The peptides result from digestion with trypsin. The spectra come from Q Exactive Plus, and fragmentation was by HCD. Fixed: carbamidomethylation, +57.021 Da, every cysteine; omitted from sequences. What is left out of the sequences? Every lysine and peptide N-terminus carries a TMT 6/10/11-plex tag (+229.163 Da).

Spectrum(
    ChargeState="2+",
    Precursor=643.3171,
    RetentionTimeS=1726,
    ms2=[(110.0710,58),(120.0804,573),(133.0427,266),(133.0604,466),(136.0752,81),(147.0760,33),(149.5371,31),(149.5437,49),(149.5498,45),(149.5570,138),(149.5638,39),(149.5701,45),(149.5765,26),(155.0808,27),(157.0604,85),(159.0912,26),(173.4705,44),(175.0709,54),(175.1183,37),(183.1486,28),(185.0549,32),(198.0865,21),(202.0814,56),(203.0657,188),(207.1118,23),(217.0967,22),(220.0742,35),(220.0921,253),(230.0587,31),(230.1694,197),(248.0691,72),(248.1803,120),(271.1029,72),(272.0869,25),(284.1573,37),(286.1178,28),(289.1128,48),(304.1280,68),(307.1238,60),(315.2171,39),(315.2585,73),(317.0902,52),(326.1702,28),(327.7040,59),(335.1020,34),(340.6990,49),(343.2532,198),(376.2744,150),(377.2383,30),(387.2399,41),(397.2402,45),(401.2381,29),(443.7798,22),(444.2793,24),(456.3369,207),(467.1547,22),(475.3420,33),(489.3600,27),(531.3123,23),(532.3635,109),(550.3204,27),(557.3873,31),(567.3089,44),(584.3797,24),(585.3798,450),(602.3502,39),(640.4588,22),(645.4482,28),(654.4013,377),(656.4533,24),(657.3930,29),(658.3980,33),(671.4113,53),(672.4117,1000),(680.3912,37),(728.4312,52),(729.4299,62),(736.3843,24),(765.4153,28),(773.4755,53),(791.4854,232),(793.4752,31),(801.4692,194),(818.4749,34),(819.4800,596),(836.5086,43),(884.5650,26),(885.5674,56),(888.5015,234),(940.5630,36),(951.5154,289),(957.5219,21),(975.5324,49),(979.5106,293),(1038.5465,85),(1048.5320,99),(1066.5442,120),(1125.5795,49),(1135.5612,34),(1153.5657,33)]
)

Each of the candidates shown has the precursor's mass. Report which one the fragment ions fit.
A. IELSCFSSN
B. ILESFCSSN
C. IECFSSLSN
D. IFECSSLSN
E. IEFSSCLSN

Candidate B. Counting the matched b and y ions gives 9 for A, 12 for B, 5 for C, 5 for D and 5 for E.

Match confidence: firm
Assigned peaks: [(120.0804, "imm F"), (133.0427, "imm C(cam)"), (133.0604, "y1"), (147.0760, "int(SS-28)"), (157.0604, "int(SS-18)"), (175.0709, "int(SS)"), (202.0814, "y2-18"), (203.0657, "y2-17"), (220.0742, "int(CS-28)"), (220.0921, "y2"), (230.0587, "int(CS-18)"), (230.1694, "cleaved tag"), (248.0691, "int(CS)"), (289.1128, "y3-18"), (307.1238, "y3"), (315.2585, "a1"), (317.0902, "int(CSS-18)"), (335.1020, "int(CSS)"), (343.2532, "b1"), (456.3369, "b2"), (467.1547, "y4"), (557.3873, "a3"), (585.3798, "b3"), (654.4013, "b4-18"), (672.4117, "b4"), (791.4854, "a5"), (801.4692, "b5-18"), (819.4800, "b5"), (951.5154, "a6"), (979.5106, "b6"), (1038.5465, "a7"), (1048.5320, "b7-18"), (1066.5442, "b7"), (1125.5795, "a8"), (1135.5612, "b8-18"), (1153.5657, "b8")]